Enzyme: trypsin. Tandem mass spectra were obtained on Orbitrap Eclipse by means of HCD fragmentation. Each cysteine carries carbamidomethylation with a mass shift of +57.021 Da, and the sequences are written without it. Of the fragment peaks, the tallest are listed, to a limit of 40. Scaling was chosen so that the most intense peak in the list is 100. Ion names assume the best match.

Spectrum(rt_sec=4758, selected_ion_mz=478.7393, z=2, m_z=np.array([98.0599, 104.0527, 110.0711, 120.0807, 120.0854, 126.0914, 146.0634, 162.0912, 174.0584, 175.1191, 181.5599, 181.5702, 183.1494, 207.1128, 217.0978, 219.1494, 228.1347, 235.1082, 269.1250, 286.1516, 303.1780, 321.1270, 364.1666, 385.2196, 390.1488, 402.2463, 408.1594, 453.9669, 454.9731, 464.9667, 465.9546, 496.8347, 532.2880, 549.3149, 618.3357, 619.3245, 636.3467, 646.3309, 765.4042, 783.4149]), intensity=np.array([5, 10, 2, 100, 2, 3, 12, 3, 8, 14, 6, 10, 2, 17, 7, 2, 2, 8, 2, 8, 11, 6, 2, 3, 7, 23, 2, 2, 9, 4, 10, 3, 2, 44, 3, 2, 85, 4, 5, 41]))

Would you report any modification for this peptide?
Yes, acetylation on the N-terminus.

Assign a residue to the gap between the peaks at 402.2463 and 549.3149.
The step is 147.0686; phenylalanine (F) has residue mass 147.0684 and matches it.

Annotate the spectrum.
104.0527	immonium M
120.0807	immonium F
146.0634	a1
174.0584	b1
175.1191	y1
207.1128	internal-FS-CO
217.0978	internal-FS-H2O
228.1347	internal-VQ
235.1082	internal-FS
286.1516	y2-NH3
303.1780	y2
321.1270	b2
385.2196	y3-NH3
390.1488	b3-H2O
402.2463	y3
408.1594	b3
532.2880	y4-NH3
549.3149	y4
618.3357	y5-H2O
619.3245	y5-NH3
636.3467	y5
765.4042	y6-H2O
783.4149	y6

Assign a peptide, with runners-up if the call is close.
(+42.01)-MFSFVQR
Match confidence: 99%
Other contenders: n/a

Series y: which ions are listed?
y1, y2, y3, y4, y5 and y6.

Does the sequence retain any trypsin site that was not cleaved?
Count: 0.

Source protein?
Signal peptidase complex subunit 3 (SPC3, Q12133), residues 1 to 7.

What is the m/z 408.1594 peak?
m/z 408.1594 corresponds to b3, i.e. the first 3 residues (MFS), charge 1+.